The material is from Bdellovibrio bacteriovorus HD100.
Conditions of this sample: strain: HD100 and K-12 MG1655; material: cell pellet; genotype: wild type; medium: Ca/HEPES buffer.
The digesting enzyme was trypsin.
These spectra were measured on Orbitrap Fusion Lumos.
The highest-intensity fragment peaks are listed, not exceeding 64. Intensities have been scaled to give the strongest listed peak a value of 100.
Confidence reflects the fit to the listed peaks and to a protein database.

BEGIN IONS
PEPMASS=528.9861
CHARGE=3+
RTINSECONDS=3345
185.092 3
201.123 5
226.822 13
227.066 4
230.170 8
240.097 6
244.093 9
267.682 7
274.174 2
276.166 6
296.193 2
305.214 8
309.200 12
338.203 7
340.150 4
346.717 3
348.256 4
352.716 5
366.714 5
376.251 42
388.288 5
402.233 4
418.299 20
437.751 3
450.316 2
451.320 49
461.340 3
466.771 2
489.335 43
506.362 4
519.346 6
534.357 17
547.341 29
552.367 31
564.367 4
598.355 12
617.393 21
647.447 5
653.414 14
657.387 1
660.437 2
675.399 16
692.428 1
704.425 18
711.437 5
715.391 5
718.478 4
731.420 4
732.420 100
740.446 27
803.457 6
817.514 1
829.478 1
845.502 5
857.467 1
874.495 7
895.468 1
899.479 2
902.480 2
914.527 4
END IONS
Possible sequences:
  [TMTpro]-AIQDISTTK[TMTpro] - 99%
Formula: C57[13C]14H123N13[15N]4O22
Calculated mass: 1583.9380 Da
Precursor mass error: -0.9 ppm
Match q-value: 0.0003
Protein match: EcxA zinc-binding domain-containing protein (Bd3137, Q6MIL8)
Stretches of unproven order: none
What each peak is: internal IS = 201.123, internal QD = 244.093, y_2-H2O 2+ = 267.682, tag ion = 305.214, a_1 = 348.256, b_1 = 376.251, y_1 = 451.320, a_2 = 461.340, b_2 = 489.335, y_2-H2O = 534.357, y_2 = 552.367, b_3 = 617.393, y_3 = 653.414, a_4 = 704.425, b_4-NH3 = 715.391, b_4 = 732.420, y_4 = 740.446, a_5 = 817.514, b_5 = 845.502, b_6-H2O = 914.527